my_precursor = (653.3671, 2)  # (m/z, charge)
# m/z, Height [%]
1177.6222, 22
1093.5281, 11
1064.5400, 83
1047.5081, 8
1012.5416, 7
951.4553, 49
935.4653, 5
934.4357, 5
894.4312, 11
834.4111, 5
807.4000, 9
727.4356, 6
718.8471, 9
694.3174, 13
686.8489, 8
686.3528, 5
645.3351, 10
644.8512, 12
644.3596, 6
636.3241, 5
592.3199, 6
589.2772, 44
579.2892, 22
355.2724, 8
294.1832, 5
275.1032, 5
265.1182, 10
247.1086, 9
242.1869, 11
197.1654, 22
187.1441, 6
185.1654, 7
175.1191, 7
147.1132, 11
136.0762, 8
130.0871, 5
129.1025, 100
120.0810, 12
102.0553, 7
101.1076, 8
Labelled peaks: 147.1132 (y1 +K) | 294.1832 (y2 +F) | 579.2892 (y5 +GNN) | 694.3174 (y6 +D) | 807.4000 (y7 +I) | 894.4312 (y8 +S) | 951.4553 (y9 +G) | 1064.5400 (y10 +L) | 1177.6222 (y11 +I) | 242.1869 (b2 +KI) | 355.2724 (b3 +L) | 727.4356 (b7) | 1012.5416 (b10 +GNN) | 129.1025 (y1-H2O) | 130.0871 (y1-NH3) | 934.4357 (y9-NH3) | 1047.5081 (y10-NH3) | 101.1076 (a1) | 644.3596 (precursor-H2O++) | 644.8512 (precursor-NH3++) | 120.0810 (F immonium)
Sequence: KILGSIDGNNFK (99%)
Chemical formula: C58H96N16O18
Precursor mass error: +8.3 ppm
Backbone bonds with an ion: 9 of 11
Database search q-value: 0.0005
Source protein: Aspartate-semialdehyde dehydrogenase (asd, Q6LXG0)
Organism: Methanococcus maripaludis
Measured neutral mass: 1304.720 Da
Termini: one end was not made by the enzyme

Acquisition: The study's record names Nitratidesulfovibrio vulgaris str. Hildenborough and Methanococcus maripaludis S2. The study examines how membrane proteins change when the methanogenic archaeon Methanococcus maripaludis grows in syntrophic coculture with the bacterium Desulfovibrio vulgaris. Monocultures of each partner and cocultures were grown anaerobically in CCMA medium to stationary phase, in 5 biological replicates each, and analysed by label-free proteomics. Sample details: treatment: monoculture; material: whole cells; medium: CCMA medium, anaerobic, 37 °C; time: stationary phase. The protease here was trypsin. For these measurements the instrument was Orbitrap Exploris 480 and fragmentation was done by HCD.